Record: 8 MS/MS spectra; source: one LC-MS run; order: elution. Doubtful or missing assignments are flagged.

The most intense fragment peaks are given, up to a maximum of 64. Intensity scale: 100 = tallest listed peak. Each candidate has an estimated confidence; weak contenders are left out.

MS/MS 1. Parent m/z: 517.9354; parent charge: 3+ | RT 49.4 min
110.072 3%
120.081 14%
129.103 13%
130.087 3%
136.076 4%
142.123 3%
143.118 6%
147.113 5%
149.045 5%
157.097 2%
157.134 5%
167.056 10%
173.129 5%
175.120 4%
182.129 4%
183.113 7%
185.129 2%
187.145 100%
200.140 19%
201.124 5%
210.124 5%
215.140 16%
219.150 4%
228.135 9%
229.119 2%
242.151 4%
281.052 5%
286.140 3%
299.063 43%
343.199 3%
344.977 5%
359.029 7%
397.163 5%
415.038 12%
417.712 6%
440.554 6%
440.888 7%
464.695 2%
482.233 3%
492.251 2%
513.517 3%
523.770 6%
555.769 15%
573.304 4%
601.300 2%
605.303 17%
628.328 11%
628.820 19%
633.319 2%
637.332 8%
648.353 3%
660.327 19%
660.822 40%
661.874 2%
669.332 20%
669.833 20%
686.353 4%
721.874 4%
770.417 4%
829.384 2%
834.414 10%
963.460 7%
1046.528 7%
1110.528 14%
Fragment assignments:
187.145 a2
660.822 y11-NH3 2+
669.833 y11 2+ iso1
669.332 y11 2+
200.140 int QV-CO
660.327 y11-H2O 2+
605.303 y10 2+
215.140 b2
555.769 y9 2+
120.081 imm. F
1110.528 y9
129.103 y1-H2O
834.414 y7
228.135 int QV
637.332 y11-CH4SO 2+
963.460 y8
1046.528 y9-CH4SO
523.770 y9-CH4SO 2+
417.712 y7 2+
147.113 y1
573.304 y10-CH4SO 2+
770.417 y7-CH4SO
242.151 int IQ
343.199 b3
482.233 y8 2+
648.353 y5
130.087 y1-NH3
492.251 y4
Proposed peptides: {"TIQVFEGERPM[Oxidation]TK": "very strong, 99%"}
PTMs: oxidation on M11; Matched intensity: 64%; Cleavage: one end was not made by the enzyme

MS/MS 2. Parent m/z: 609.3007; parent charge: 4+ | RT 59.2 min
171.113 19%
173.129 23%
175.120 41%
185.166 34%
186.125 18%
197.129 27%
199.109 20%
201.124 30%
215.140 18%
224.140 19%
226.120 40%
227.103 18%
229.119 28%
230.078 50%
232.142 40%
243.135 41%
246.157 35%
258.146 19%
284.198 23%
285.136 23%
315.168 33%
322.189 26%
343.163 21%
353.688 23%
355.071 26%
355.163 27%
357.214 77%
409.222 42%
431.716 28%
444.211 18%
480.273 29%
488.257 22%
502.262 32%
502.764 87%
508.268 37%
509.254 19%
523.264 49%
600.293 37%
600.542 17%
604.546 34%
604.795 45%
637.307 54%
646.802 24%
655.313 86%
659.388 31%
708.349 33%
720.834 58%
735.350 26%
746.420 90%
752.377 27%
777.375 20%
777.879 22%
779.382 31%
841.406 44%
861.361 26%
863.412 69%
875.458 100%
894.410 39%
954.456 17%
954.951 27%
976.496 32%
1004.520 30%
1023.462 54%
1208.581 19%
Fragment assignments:
655.313 y12 2+
720.834 y13 2+
637.307 y5
1023.462 y9
523.264 y4
604.795 y11 2+
841.406 y15 2+
409.222 y3
175.120 y1
894.410 y8
508.268 b4-H2O
246.157 y2
604.546 parent-H2O 4+
708.349 y6
315.168 int GKE
976.496 b8-NH3
779.382 y7
431.716 b7-H2O 2+
954.951 y17 2+ iso1
355.163 int PEQ
752.377 b6
735.350 b6-NH3
646.802 y12-NH3 2+
285.136 int FH
488.257 b8-H2O 2+
777.879 y14 2+ iso1
199.109 int PE-CO
777.375 y14 2+
1208.581 y11
509.254 b4-NH3
224.140 b2-H2O
258.146 int KE
186.125 int GK
444.211 int KEDA
227.103 int PE
954.456 y17 2+
Proposed peptides: {"QLFHPEQLMTGKEDAANNYAR isolated at M+1": "very strong, 99%"}
PTMs: none; Matched intensity: 51%

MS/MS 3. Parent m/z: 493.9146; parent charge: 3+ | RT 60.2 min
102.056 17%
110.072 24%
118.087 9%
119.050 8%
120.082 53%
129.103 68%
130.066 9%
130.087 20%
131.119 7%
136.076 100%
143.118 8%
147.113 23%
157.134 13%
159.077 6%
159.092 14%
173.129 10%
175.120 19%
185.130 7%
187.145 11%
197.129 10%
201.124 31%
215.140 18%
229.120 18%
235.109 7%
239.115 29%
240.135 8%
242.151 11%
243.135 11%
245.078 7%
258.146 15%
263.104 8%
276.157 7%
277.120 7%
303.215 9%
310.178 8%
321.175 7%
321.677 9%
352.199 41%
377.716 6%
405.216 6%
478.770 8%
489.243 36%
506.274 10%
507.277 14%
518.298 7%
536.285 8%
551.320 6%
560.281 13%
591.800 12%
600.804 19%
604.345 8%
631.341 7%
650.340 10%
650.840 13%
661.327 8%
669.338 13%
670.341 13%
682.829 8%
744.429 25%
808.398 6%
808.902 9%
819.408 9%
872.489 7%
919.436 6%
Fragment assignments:
120.082 imm. F
489.243 y4
175.120 y1
102.056 imm. E
159.092 imm. W
560.281 y5
819.408 b6
661.327 y6
518.298 b4
405.216 b3
Proposed peptides: {"KFEIWDTAGQER": "strong, 95%"}
PTMs: none; Matched intensity: 19%; Cleavage: one end was not made by the enzyme

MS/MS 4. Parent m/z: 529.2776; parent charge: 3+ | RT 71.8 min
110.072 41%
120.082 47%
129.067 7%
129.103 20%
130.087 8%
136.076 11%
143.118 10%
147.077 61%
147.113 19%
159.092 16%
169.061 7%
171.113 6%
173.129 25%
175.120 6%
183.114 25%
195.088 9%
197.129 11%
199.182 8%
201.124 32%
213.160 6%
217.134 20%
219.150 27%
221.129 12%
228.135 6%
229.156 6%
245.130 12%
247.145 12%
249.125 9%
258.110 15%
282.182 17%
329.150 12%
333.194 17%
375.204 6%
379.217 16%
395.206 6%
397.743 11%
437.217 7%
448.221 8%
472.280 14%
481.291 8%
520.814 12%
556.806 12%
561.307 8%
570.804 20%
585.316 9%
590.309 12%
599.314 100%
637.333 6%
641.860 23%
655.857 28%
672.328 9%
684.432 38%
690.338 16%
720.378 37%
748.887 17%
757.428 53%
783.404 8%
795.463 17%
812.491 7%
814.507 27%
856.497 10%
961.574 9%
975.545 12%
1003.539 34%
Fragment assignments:
599.314 b10 2+
147.077 y2
110.072 imm. H
720.378 b12 2+
1003.539 b8
655.857 b11 2+
570.804 b9 2+
748.887 b13 2+
159.092 imm. W
690.338 b5
258.110 y3-H2O
590.309 b10-H2O 2+
975.545 a8
136.076 imm. Y
672.328 b5-H2O
783.404 y8
129.067 y2-H2O
437.217 b7-NH3 2+
395.206 int SIHG
Proposed peptides: {"WRYPSLSIHGIEGA": "moderate, 75%", "WRYPSLSLHGIEGA": "very weak, 25%"}

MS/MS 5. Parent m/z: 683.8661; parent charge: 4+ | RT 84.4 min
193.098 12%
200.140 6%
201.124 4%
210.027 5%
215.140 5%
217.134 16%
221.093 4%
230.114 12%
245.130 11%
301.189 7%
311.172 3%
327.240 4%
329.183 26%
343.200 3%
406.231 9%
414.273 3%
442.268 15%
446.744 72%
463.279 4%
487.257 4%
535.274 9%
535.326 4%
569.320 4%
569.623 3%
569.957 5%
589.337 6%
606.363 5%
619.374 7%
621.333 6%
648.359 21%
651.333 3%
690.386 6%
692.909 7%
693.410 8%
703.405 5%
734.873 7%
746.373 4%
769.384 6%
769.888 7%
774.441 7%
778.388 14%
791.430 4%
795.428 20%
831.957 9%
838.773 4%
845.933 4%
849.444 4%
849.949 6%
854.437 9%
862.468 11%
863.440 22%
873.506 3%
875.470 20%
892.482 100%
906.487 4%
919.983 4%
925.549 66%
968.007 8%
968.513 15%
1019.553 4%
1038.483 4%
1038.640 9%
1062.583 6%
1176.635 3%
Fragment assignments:
892.482 y8
446.744 y8 2+
329.183 int AKE
863.440 b16 2+
648.359 y6
795.428 y7
217.134 int PF-CO
442.268 b4
968.513 b18 2+
778.388 b14 2+
862.468 b8
245.130 int PF
854.437 b16-H2O 2+
406.231 y4
535.274 y5
769.888 b14-H2O 2+ iso1
734.873 b13 2+
301.189 int TAK
1062.583 y10
769.384 b14-H2O 2+
200.140 y2-H2O
690.386 b6
589.337 b5
327.240 b3
919.983 b17 2+
487.257 int PFLE
791.430 b7
201.124 y2-NH3
414.273 a4
311.172 int AKE-H2O
Proposed peptides: {"KVVDFTTAKEYADSLGIPFLETSAK isolated at M+2": "very strong, 99%"}
PTMs: none; Matched intensity: 63%

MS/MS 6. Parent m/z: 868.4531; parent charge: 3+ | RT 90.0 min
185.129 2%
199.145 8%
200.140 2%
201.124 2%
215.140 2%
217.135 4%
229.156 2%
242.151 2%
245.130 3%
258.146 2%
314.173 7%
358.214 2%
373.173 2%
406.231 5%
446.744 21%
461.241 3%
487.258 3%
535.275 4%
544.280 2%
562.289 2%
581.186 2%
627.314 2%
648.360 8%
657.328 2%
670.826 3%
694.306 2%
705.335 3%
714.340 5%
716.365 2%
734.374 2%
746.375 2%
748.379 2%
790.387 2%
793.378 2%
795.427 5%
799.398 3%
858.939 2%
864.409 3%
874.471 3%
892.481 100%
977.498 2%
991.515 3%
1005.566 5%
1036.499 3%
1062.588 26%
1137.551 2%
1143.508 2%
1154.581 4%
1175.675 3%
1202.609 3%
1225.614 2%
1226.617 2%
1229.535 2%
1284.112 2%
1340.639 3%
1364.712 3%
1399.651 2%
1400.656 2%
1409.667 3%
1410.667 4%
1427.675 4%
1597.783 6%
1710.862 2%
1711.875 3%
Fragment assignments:
892.481 y8
1062.588 y10
446.744 y8 2+
199.145 b2
648.360 y6
314.173 b3
1597.783 b15
1005.566 y9
406.231 y4
714.340 b13 2+
795.427 y7
217.135 int PF-CO
1410.667 b13-H2O iso1
535.275 y5
1427.675 b13
1154.581 b10
705.335 b13-H2O 2+
1409.667 b13-H2O
670.826 b12 2+
1340.639 b12
1175.675 y11
245.130 int PF
487.258 b9-H2O 2+
799.398 b15 2+
874.471 y8-H2O
1202.609 y22 2+
461.241 b4
991.515 b9
1711.875 b16 iso1
358.214 int IPF
716.365 b7-H2O
562.289 b5
734.374 b7
1226.617 b11 iso1
201.124 y2-NH3
1137.551 b10-NH3
790.387 b15-H2O 2+
258.146 int KE
200.140 y2-H2O
373.173 int DSLG
1225.614 b11
1710.862 b16
544.280 b5-H2O
Proposed peptides: {"VVDFTTAKEYADSLGIPFLETSAK isolated at M+1": "very strong, 99%"}
PTMs: none; Matched intensity: 87%

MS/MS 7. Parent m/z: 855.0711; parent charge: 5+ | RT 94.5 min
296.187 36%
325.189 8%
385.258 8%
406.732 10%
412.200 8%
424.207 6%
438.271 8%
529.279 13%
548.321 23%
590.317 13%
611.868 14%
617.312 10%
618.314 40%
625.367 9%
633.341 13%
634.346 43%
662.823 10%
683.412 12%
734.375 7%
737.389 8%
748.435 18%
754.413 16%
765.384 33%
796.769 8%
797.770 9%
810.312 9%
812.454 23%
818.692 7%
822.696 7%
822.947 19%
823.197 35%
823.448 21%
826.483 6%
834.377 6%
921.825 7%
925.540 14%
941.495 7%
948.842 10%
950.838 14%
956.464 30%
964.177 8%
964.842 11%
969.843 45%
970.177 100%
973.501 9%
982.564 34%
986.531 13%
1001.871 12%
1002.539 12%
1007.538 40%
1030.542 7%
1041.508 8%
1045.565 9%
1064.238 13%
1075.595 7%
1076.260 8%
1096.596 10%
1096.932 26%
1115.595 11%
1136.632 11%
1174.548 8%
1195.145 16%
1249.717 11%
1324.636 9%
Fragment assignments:
970.177 y25 3+ iso1
969.843 y25 3+
618.314 y10-H2O 2+
1007.538 y26 3+
982.564 b10
1096.932 y29 3+ iso1
548.321 y4
812.454 b8
748.435 y6
925.540 b9
950.838 y24 3+
1064.238 y28 3+
683.412 b7
1136.632 b12
1115.595 y30 3+
1249.717 b13
1096.596 y29 3+
406.732 b8 2+
625.367 b13 2+
1045.565 y17 2+
796.769 y20 3+
325.189 int LGPG
385.258 y3
438.271 int PGILG
921.825 y23 3+
Proposed peptides: {"TGKPLSVELGPGILGSIFDGIQRPLKDINEM[Oxidation]TQSIYIPR isolated at M+2": "strong, 85%", "another sequence or form": "very weak, 15%"}
PTMs: oxidation on M31; Matched intensity: 49%

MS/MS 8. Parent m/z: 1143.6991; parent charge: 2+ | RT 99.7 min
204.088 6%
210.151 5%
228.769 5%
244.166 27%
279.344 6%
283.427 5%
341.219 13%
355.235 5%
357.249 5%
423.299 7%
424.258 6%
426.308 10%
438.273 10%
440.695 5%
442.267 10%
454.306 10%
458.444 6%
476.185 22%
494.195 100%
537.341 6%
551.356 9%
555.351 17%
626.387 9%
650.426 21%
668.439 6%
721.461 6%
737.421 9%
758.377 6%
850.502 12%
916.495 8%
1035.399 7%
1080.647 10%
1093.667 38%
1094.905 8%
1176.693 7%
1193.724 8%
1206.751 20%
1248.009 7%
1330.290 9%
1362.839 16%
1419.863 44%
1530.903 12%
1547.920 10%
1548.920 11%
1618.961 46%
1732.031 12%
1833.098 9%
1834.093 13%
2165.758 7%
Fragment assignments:
1618.961 y16
1419.863 y14
1093.667 y10
244.166 y2
650.426 b7-H2O
1206.751 y11
555.351 b6
1362.839 y13
1834.093 y18 iso1
341.219 int LAGV
850.502 b9-NH3
1732.031 y17
1530.903 y15-NH3
1548.920 y15 iso1
1080.647 b12
1547.920 y15
454.306 b5
426.308 a5
1833.098 y18
1193.724 b13
1176.693 b13-NH3
423.299 int VLLP
537.341 b6-H2O
721.461 b8-H2O
668.439 b7
357.249 y3
355.235 b4
Proposed peptides: {"LLAGVTIAQGGVLPN[Deamidated]IQAVLLPK": "weak, 60%", "LLAGVTIAQGGVLPNIQ[Deamidated]AVLLPK": "very weak, 30%"}

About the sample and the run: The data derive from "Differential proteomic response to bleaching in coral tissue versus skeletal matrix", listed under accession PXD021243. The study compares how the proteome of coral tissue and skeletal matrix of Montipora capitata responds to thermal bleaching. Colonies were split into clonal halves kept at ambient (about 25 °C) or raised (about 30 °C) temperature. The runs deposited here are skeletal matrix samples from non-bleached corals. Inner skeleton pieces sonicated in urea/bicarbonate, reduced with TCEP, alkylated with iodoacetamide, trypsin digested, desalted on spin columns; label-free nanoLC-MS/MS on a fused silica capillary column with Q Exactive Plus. Conditions of this sample: organism: Montipora capitata; material: skeletal matrix; treatment: non-bleached. The digest was prepared with trypsin. Fragment ions were generated by HCD.